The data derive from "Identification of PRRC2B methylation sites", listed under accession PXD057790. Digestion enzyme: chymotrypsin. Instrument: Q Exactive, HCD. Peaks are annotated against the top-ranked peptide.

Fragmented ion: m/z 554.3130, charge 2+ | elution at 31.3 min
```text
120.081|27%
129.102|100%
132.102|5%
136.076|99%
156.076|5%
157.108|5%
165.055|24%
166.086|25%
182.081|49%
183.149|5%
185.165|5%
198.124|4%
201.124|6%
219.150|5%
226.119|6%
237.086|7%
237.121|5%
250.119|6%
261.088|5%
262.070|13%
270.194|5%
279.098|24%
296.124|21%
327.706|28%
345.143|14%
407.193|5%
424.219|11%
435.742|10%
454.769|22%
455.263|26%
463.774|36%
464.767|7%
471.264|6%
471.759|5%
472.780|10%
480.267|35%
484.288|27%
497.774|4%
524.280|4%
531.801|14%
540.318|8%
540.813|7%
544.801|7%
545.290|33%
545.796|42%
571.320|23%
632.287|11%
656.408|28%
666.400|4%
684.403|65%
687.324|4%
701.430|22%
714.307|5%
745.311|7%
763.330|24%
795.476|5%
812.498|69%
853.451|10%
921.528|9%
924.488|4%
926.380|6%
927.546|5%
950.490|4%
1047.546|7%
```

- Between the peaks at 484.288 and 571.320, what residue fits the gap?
  Taking the difference yields 87.032, in agreement with serine (S), residue mass 87.032.

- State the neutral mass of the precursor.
  Neutral mass: 1106.611 Da; formula: (m/z − 1.00728) × 2.

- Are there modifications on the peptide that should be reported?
  None to report.

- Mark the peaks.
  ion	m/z
imm. Y	136.076
b7	812.498
b6	684.403
y1	182.081
precursor-NH3 2+	545.796
b8 2+	463.774
a6	656.408
b4	484.288
b8-NH3 2+	455.263
y2-NH3	279.098
b5	571.320
b8-H2O 2+	454.769
y2	296.124
y3	424.219
int(SI)	201.124
y3-NH3	407.193
b2	270.194
b7-NH3	795.476
b6-H2O	666.400

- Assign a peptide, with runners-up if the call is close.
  {"RLVDSIKNY": "firm"}